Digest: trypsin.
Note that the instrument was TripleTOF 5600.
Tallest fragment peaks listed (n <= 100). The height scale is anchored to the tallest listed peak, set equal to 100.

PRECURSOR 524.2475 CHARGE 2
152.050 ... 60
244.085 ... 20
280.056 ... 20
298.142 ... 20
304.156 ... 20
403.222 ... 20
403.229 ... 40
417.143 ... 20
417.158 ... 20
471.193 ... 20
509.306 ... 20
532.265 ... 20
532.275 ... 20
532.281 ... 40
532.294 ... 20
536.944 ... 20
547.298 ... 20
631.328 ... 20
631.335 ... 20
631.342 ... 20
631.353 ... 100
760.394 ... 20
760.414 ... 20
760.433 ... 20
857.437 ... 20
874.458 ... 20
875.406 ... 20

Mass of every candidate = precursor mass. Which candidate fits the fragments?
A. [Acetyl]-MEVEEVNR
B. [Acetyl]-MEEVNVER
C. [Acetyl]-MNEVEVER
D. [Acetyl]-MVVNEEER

The peptide is [Acetyl]-MNEVEVER (C). Match counts for b and y ions: 0 for A, 2 for B, 6 for C and 1 for D.

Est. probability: 0.99
Peak assignments: 403.23 = y3, 304.16 = y2, 417.14 = b3, 532.28 = y4, 631.34 = y5, 760.39 = y6